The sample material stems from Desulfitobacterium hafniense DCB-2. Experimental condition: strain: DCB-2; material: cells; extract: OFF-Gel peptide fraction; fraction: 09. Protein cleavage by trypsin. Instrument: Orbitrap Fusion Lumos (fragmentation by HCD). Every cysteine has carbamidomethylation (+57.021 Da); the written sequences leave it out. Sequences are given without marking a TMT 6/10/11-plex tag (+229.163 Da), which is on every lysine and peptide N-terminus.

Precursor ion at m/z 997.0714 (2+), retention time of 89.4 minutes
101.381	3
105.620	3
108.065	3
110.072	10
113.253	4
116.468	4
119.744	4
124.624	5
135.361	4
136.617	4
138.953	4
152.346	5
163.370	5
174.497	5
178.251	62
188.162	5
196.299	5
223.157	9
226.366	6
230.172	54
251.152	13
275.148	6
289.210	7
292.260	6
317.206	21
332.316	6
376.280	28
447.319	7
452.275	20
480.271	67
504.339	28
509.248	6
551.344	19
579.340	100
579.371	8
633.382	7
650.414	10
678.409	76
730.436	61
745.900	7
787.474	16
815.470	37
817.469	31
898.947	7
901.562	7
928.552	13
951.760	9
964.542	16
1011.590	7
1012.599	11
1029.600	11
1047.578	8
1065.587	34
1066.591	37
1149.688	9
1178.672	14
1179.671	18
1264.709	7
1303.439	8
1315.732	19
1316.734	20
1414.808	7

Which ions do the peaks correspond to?
immonium H (110.072); internal HL-28 (223.157); tag ion (230.172); internal HL (251.152); a1 (289.210); b1 (317.206); y1 (376.280); y2 (447.319); a2 (452.275); b2 (480.271); y3 (504.339); a3 (551.344); b3 (579.340); y4 (633.382); a4 (650.414); b4 (678.409); y5 (730.436); a5 (787.474); b5 (815.470); y6 (817.469); b6 (928.552); y7 (964.542); b7-18 (1011.590); b7 (1029.600); y8-18 (1047.578); y8 (1065.587); y8 13C (1066.591); y9 (1178.672); y9 13C (1179.671); y10 (1315.732); y10 13C (1316.734); y11 (1414.808)

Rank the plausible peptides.
SYVVHLTFSPEGAK (prob. 0.99)

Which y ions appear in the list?
y1, y2, y3, y4, y5, y6, y7, y8, y9, y10 and y11.

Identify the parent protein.
Multifunctional fusion protein (secD, B8FQU8), residues 144 to 157.